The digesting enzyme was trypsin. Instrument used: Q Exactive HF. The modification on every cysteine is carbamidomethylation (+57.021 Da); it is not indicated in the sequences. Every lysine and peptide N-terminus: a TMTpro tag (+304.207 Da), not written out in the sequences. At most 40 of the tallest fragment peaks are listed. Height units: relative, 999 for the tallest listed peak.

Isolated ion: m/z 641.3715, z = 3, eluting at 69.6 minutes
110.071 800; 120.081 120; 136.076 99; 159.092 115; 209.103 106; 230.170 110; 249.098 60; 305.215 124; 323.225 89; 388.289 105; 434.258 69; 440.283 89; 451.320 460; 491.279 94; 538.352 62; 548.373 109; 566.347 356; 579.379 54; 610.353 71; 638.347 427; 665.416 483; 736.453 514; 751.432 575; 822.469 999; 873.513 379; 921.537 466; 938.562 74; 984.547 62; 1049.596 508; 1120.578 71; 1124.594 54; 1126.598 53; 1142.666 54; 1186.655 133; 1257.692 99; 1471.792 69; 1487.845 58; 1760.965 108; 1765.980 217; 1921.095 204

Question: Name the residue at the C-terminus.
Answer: K, lysine.

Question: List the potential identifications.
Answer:
  EGFLAVQHAVDK - confident, 99%

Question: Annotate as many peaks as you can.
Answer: 451.320: y1, 566.347: y2, 665.416: y3, 736.453: y4, 873.513: y5, 434.258: b1, 491.279: b2, 638.347: b3, 751.432: b4, 822.469: b5, 921.537: b6, 1049.596: b7, 1186.655: b8, 1257.692: b9, 1471.792: b11, 984.547: y6-NH3, 610.353: a3, 209.103: internal HA, 110.071: imm(H), 120.081: imm(F), 305.215: cleaved tag

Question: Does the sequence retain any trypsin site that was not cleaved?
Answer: None.

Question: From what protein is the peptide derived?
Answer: Phospholipid-transporting ATPase ABCA3 (Abca3, A0A0G2K1Q8), residues 209 to 220 (not unique: other genes encoding it, 1).

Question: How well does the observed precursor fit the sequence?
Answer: Error in ppm: +0.4 (calculated m/z 641.3712).

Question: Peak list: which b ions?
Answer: b1, b2, b3, b4, b5, b6, b7, b8, b9 and b11.